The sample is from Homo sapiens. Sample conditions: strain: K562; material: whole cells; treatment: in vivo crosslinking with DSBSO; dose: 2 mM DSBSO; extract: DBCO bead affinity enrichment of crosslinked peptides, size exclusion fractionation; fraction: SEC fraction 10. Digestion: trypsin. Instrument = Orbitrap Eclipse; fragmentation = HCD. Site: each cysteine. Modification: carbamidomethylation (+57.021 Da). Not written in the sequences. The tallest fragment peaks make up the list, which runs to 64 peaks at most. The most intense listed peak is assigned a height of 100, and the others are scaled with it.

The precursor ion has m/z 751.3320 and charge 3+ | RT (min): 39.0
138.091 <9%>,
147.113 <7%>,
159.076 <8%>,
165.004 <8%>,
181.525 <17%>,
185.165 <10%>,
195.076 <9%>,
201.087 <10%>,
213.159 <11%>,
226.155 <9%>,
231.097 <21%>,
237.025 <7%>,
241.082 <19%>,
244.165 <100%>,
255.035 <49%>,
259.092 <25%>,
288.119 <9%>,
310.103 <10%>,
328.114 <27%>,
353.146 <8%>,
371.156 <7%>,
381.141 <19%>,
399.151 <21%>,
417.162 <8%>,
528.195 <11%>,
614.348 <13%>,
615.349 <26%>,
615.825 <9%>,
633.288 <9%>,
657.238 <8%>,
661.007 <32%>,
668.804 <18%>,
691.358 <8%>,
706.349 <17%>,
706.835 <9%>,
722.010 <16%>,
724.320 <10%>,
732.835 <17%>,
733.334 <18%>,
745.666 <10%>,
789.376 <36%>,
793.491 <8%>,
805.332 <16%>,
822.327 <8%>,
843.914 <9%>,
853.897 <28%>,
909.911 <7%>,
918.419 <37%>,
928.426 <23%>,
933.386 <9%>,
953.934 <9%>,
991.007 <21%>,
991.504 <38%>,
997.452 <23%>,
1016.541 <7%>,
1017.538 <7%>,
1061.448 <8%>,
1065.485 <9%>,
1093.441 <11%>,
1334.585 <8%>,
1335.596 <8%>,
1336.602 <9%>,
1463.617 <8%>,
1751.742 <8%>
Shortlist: {"EESAEELQAAEHPDEVEDPK": "99%"}
Modifications: none
Precursor error: -1.0 ppm
Cleavages seen: 12 of 19
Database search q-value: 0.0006
Protein: Small acidic protein (SMAP, O00193)
Annotation: [(244.17, "y2"), (918.42, "y16(2+)"), (789.38, "y14(2+)"), (853.90, "y15(2+)"), (328.11, "b3-H2O"), (259.09, "b2"), (997.45, "y18(2+)"), (928.43, "y8"), (231.10, "a2"), (399.15, "b4-H2O"), (241.08, "b2-H2O"), (668.80, "y12(2+)"), (733.33, "y13(2+) isotope"), (732.84, "y13(2+)"), (528.20, "b5-H2O"), (201.09, "internal-AE"), (724.32, "y13-NH3(2+)"), (953.93, "y17(2+)"), (226.16, "y2-H2O"), (633.29, "y11(2+)"), (288.12, "internal-ESA"), (1336.60, "y12"), (1065.49, "y9"), (159.08, "internal-SA"), (657.24, "b6-H2O"), (417.16, "b4"), (147.11, "y1"), (909.91, "y16-NH3(2+)")]